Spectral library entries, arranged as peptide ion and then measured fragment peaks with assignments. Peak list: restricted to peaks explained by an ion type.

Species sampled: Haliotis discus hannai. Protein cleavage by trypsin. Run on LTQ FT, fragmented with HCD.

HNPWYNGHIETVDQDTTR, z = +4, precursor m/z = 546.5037
136.076:12 (imm(Y))
158.092:11 (y(1)-NH3)
159.091:11 (imm(W))
175.119:39 (y(1))
195.087:6 (int GH)
224.114:9 (a(2))
235.082:31 (b(2)-NH3)
244.092:7 (int DQ)
252.109:100 (b(2))
259.140:11 (y(2)-NH3)
276.166:20 (y(2))
284.139:6 (int PW)
309.130:10 (int NGH)
377.214:57 (y(3))
474.229:7 (y(4)-H2O)
492.240:44 (y(4))
503.717:21 (b(8)(2+))
535.240:6 (b(4))
602.287:5 (y(5)-H2O)
603.272:31 (y(5)-NH3)
620.299:19 (y(5))
624.780:7 (b(10)(2+))
666.298:6 (b(11)-H2O(2+))
735.325:15 (y(6))
755.324:15 (int PWYNGH)
869.363:13 (b(7))
ID confidence: 0.99

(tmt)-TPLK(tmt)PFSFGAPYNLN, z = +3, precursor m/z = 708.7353
120.081:6 (imm(F))
133.061:23 (y(1))
136.076:7 (imm(Y))
228.134:11 (y(2)-H2O)
229.118:6 (y(2)-NH3)
230.170:51 (cleaved tag)
233.128:46 (int PY-CO)
246.144:11 (y(2))
261.123:27 (int PY)
278.113:7 (int YN)
303.222:20 (a(1))
331.217:53 (b(1))
332.160:5 (int PFS)
375.166:57 (int PYN)
449.809:55 (b(4)(2+))
488.249:9 (int PYNL)
541.354:6 (b(3))
568.401:15 (int PLK(tmt))
571.869:11 (b(6)(2+))
606.381:7 (b(7)-H2O(2+))
615.385:26 (b(7)(2+))
688.919:18 (b(8)(2+))
717.430:100 (b(9)(2+))
752.948:78 (b(10)(2+))
898.610:15 (b(4))
ID confidence: 0.99

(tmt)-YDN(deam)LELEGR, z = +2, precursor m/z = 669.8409
136.076:5 (imm(Y))
158.092:14 (y(1)-NH3)
175.119:25 (y(1))
215.114:10 (y(2)-NH3)
215.139:5 (int LE-CO)
230.170:100 (cleaved tag)
232.140:41 (y(2))
243.134:10 (int LE)
365.238:9 (a(1))
393.233:11 (b(1))
474.266:19 (y(4))
508.260:29 (b(2))
623.287:54 (b(3))
716.392:62 (y(6))
736.370:9 (b(4))
831.419:20 (y(7))
865.413:19 (b(5))
978.498:5 (b(6))
ID confidence: 0.99